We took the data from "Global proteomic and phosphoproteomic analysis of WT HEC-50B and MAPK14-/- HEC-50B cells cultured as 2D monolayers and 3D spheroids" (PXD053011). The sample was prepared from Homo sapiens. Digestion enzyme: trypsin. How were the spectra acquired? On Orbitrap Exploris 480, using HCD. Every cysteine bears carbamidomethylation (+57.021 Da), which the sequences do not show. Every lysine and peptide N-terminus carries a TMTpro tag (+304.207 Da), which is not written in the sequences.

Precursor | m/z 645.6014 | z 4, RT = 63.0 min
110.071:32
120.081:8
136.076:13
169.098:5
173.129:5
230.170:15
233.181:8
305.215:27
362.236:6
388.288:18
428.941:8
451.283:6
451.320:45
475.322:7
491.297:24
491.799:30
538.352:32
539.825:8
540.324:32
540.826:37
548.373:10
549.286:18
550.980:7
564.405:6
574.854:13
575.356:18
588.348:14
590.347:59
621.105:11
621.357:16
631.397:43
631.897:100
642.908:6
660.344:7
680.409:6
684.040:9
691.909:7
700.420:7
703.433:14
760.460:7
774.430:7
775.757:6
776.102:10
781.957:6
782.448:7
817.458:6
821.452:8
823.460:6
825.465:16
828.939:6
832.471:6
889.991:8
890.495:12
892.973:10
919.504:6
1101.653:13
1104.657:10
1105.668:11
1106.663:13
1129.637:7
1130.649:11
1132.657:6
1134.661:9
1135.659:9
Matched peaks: 451.320: y(1), 362.236: b(1), 475.322: b(2), 590.347: b(3), 703.433: b(4), 832.471: b(5), 919.504: b(6), 642.908: y(8)-H3PO4 2+, 700.420: y(9)-H3PO4 2+, 781.957: y(10)-H3PO4 2+, 825.465: y(11)-H3PO4 2+, 889.991: y(12)-H3PO4 2+, 621.105: prec-H3PO4 4+, 136.076: Y immonium, 305.215: tag ion, 621.357: prec-H3PO4 4+ 13C, 890.495: y(12)-H3PO4 2+ 13C
Shortlist:
* GLDIESYDS[+79.9663]LERPLRK: 0.98
Molecular formula: C98[13C]14H186N25[15N]4O37P
Error: +4.3 ppm
Explained intensity: 28%
Bonds covered: 7 of 15
Species: Homo sapiens
Order not fixed by the main ion series: Y7-R15